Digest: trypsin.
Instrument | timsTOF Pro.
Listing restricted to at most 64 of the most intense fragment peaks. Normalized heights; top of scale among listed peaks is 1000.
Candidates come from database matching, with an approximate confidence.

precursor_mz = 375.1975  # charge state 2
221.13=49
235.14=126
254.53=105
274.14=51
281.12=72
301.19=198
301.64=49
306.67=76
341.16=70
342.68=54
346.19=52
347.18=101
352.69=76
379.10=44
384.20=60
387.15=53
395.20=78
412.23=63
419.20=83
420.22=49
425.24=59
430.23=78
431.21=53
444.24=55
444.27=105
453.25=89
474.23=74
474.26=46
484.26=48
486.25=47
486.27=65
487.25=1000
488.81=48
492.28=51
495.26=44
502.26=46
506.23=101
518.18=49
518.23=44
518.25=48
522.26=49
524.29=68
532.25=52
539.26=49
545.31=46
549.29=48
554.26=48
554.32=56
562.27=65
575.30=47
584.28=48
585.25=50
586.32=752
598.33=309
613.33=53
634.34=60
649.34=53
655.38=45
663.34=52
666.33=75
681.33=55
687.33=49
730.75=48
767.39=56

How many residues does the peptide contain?
7 amino acid residues.

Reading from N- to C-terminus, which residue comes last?
Lysine, i.e. K.

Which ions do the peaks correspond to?
y3+ +GPK 301.19, y4+ +E 430.23, y5+ +G 487.25, y6+ +V 586.32, b5+ 506.23, a2+ 235.14

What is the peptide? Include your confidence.
YVGEGPK
Estimated confidence: 0.98